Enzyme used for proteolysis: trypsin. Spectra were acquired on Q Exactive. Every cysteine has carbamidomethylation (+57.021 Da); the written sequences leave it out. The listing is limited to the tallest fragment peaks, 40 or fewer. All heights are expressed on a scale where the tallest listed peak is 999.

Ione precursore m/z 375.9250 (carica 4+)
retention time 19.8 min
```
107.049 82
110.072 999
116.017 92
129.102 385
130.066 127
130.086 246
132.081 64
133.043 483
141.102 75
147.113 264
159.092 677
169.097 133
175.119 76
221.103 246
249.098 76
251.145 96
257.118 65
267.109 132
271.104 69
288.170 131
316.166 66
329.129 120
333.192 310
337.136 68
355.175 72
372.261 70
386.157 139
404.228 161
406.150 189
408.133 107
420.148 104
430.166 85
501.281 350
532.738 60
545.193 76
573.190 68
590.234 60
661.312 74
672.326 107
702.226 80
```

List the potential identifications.
1. LADHHEHCPAWK [0.99]

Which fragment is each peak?
imm(H) 110.072 | y_1-H2O 129.102 | y_1-NH3 130.086 | imm(C(cam)) 133.043 | internal PA-CO 141.102 | y_1 147.113 | imm(W) 159.092 | internal PA 169.097 | internal HE-H2O 249.098 | y_4 2+ 251.145 | internal HE 267.109 | y_2-NH3 316.166 | internal CPA 329.129 | y_2 333.192 | internal PAW 355.175 | y_3 404.228 | y_4 501.281 | y_8 2+ 532.738 | y_5 661.312

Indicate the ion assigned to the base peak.
m/z: 110.072 | Ion: imm(H) | Description: the immonium ion of histidine

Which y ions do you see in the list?
y1, y2, y3, y4, y5 and y8.

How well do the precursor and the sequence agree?
The theoretical m/z is 375.9255, which gives an error of -1.3 ppm.

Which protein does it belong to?
Uncharacterized protein (M513_10152, A0A085LVK4), residues 20 to 31 (other genes whose proteins hold it: 1).